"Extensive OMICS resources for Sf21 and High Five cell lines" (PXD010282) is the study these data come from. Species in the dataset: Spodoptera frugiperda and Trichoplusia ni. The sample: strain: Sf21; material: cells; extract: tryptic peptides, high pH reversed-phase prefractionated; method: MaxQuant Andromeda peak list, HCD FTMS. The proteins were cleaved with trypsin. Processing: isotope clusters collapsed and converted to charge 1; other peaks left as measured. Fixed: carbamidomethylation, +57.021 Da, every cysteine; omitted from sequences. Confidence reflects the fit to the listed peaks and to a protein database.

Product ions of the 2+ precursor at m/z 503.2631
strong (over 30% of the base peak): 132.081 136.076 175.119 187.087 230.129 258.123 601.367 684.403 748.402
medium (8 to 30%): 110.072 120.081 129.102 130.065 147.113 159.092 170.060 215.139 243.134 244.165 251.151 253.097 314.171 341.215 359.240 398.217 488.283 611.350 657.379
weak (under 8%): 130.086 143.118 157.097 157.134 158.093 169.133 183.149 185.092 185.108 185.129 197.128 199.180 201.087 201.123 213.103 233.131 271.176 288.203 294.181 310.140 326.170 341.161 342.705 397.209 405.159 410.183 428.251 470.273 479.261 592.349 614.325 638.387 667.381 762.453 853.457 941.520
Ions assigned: y1 175.119; y2 288.203; y3 359.240; y4 488.283; y5 601.367; y6 748.402; b2 258.123; b3 405.159; y1-NH3 158.093; y2-NH3 271.176; y4-H2O 470.273; y6-CH4SO 684.403; b3-CH4SO 341.161; a2 230.129; internal LEA 314.171; imm(W) 159.092
Peptide call: AWM(ox)LEALR
Assignment confidence: 99%
Lower-ranked matches: none close
Modified residues: oxidation on M3 | Molecular formula: C45H72N12O12S | Mass error: +0.3 ppm | Bond coverage: 6 of 7 | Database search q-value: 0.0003 | Protein: procollagen-proline 4-dioxygenase (LOC118282117, A0A2H1V446) | Location: 191-198 | Neutral mass: 1004.512 Da